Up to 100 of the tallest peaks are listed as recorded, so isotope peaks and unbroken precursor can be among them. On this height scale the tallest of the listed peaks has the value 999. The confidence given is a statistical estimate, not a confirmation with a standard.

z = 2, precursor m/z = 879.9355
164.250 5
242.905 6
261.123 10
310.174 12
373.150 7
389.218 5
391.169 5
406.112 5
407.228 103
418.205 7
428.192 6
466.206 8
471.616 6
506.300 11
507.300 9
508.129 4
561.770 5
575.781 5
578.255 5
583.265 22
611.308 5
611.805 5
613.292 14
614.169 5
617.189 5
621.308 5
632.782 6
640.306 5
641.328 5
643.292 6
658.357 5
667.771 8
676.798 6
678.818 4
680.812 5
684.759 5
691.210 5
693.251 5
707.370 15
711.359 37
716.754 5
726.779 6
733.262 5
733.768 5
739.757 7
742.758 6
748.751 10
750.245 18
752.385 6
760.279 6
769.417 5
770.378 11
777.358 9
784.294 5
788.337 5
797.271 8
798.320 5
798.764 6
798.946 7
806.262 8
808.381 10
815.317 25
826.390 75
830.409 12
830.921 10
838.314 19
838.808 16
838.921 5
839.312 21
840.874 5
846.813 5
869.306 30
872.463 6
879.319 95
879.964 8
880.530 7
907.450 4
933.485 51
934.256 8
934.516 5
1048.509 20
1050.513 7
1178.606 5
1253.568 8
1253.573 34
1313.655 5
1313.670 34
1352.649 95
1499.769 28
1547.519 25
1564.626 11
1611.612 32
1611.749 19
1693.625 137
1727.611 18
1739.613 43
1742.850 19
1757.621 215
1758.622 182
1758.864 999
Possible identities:
  VC(+57.02)SVHKDPQMAVPYK (0.99)
Modified residues: carbamidomethylation on C2 | Error: -1.6 ppm | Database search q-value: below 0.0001 | Precursor neutral mass: 1757.856 Da | Residues whose order the peaks leave open: S3-V4, P8-A11, Y14-K15
Matched peaks: y2 = 310.174, y3-H2O = 389.218, y3 = 407.228, b4-H2O = 428.192, y4 = 506.300, b5 = 583.265, b6 = 711.359, b7-H2O = 808.381, b7 = 826.390, y14++ = 830.409, y8 = 933.485, y9 = 1048.509, b11 = 1253.573, y11 = 1313.670, b12 = 1352.649, y13 = 1499.769, parent = 1758.864

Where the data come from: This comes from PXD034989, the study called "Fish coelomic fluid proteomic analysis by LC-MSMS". The digest was prepared with trypsin. MS/MS acquired on timsTOF Pro.